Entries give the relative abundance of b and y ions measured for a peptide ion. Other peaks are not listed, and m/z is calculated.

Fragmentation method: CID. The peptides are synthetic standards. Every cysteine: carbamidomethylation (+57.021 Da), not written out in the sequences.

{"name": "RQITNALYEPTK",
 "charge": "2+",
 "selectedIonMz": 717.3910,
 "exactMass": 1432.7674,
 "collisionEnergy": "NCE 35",
 "peaks": [[248.1605,4,"y2"],[345.2133,39,"y3"],[474.2558,4,"y4"],[480.7667,1,"b8^2+"],[613.3416,3,"b5"],[637.3192,8,"y5"],[684.3787,8,"b6"],[750.4033,3,"y6"],[797.4628,23,"b7"],[821.4404,2,"y7"],[935.4833,1,"y8"],[960.5261,27,"b8"],[1036.5310,2,"y9"],[1089.5687,100,"b9"],[1149.6150,1,"y10"],[1277.6736,3,"y11"],[1287.6692,6,"b11"]]}

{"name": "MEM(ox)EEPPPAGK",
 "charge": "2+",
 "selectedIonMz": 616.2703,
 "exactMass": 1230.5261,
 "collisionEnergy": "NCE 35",
 "peaks": [[204.1343,2,"y2"],[261.0904,3,"b2"],[372.2242,6,"y4"],[408.1258,6,"b3"],[469.2769,7,"y5"],[486.2288,28,"y9^2+"],[537.1683,8,"b4"],[550.7501,4,"y10^2+"],[566.3297,100,"y6"],[666.2109,46,"b5"],[695.3723,10,"y7"],[763.2637,4,"b6"],[824.4149,14,"y8"],[860.3165,4,"b7"],[957.3692,1,"b8"],[971.4503,11,"y9"],[1028.4064,5,"b9"],[1085.4279,1,"b10"],[1100.4928,1,"y10"]]}

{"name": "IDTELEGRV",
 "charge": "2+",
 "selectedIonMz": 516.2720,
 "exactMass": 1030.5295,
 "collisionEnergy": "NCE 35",
 "peaks": [[229.1183,32,"b2"],[274.1874,8,"y2"],[330.1660,8,"b3"],[331.2088,26,"y3"],[351.6927,3,"y6^2+"],[402.2165,26,"y7^2+"],[457.7325,100,"b8^2+"],[459.2086,68,"b4"],[460.2514,89,"y4"],[572.2926,16,"b5"],[573.3355,47,"y5"],[701.3352,11,"b6"],[702.3781,18,"y6"],[803.4258,42,"y7"],[914.4578,11,"b8"],[918.4527,3,"y8"]]}

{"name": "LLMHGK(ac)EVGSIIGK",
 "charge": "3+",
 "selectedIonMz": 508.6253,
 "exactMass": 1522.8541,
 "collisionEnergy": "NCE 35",
 "peaks": [[147.1128,2,"y1"],[204.1343,11,"y2"],[215.6548,3,"y4^2+"],[227.1754,14,"b2"],[276.6518,5,"b5^2+"],[287.6816,2,"y6^2+"],[317.2183,8,"y3"],[337.2158,7,"y7^2+"],[361.7045,9,"b6^2+"],[401.7371,3,"y8^2+"],[426.2258,33,"b7^2+"],[430.3024,8,"y4"],[475.7600,50,"b8^2+"],[486.7899,10,"y9^2+"],[495.2748,6,"b4"],[515.3006,1,"y10^2+"],[517.3344,8,"y5"],[547.7868,5,"b10^2+"],[552.2963,4,"b5"],[574.3559,66,"y6"],[583.8300,10,"y11^2+"],[604.3288,5,"b11^2+"],[649.3503,100,"y12^2+"],[660.8708,7,"b12^2+"],[673.4243,22,"y7"],[689.3816,10,"b13^2+"],[705.8923,39,"y13^2+"],[722.4018,9,"b6"],[802.4669,9,"y8"],[851.4444,15,"b7"],[950.5128,1,"b8"],[1029.5939,2,"y10"],[1094.5663,1,"b10"],[1207.6504,1,"b11"]]}

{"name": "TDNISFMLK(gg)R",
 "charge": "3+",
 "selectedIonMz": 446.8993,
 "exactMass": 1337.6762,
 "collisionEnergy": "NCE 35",
 "peaks": [[175.1190,11,"y1"],[209.1321,3,"y2^2+"],[217.0819,25,"b2"],[331.1248,47,"b3"],[417.2568,70,"y2"],[504.7866,24,"y7^2+"],[530.3409,86,"y3"],[531.2409,33,"b5"],[561.8080,100,"y8^2+"],[582.7896,2,"b9^2+"],[619.3215,27,"y9^2+"],[661.3814,48,"y4"],[678.3093,29,"b6"],[808.4498,7,"y5"],[809.3498,16,"b7"],[895.4818,12,"y6"]]}

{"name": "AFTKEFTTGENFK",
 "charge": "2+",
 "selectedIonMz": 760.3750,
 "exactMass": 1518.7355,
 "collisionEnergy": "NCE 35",
 "peaks": [[294.1812,5,"y2"],[320.1605,6,"b3"],[408.2242,11,"y3"],[448.2554,7,"b4"],[472.2296,2,"y8^2+"],[537.2667,4,"y4"],[577.2980,28,"b5"],[594.2882,22,"y5"],[600.7984,33,"y10^2+"],[613.7880,2,"b11^2+"],[651.3223,69,"y11^2+"],[687.3223,7,"b12^2+"],[695.3359,26,"y6"],[724.3665,24,"b6"],[724.8564,12,"y12^2+"],[796.3835,41,"y7"],[825.4141,9,"b7"],[926.4618,12,"b8"],[943.4520,80,"y8"],[983.4833,2,"b9"],[1072.4945,100,"y9"],[1112.5259,12,"b10"],[1200.5895,13,"y10"],[1226.5688,7,"b11"],[1301.6372,10,"y11"],[1373.6372,6,"b12"]]}